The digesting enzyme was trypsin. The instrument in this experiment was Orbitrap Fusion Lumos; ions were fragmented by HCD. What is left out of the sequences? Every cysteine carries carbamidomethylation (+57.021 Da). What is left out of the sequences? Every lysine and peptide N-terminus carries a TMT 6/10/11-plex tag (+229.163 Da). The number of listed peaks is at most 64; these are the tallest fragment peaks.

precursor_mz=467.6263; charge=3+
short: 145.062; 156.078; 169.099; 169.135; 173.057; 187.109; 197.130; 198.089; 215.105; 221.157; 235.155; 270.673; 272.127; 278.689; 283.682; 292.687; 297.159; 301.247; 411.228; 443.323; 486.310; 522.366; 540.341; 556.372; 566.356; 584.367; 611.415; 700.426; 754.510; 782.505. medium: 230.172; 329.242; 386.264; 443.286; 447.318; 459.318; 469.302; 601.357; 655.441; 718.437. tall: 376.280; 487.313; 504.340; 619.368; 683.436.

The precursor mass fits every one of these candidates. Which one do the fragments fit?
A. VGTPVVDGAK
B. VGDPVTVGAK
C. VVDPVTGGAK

Answer: A

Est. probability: 99%
Explained peaks: 145.062 [int. DG-CO]; 169.135 [int. PV-CO]; 173.057 [int. DG]; 187.109 [int. VD-CO]; 197.130 [int. PV]; 215.105 [int. VD]; 230.172 [tag ion]; 272.127 [int. VDG]; 301.247 [a(1)]; 329.242 [b(1)]; 376.280 [y(1)]; 386.264 [b(2)]; 411.228 [int. PVVD]; 447.318 [y(2)]; 459.318 [a(3)]; 469.302 [b(3)-H2O]; 487.313 [b(3)]; 504.340 [y(3)]; 556.372 [a(4)]; 566.356 [b(4)-H2O]; 584.367 [b(4)]; 601.357 [y(4)-H2O]; 619.368 [y(4)]; 655.441 [a(5)]; 683.436 [b(5)]; 700.426 [y(5)-H2O]; 718.437 [y(5)]; 754.510 [a(6)]; 782.505 [b(6)]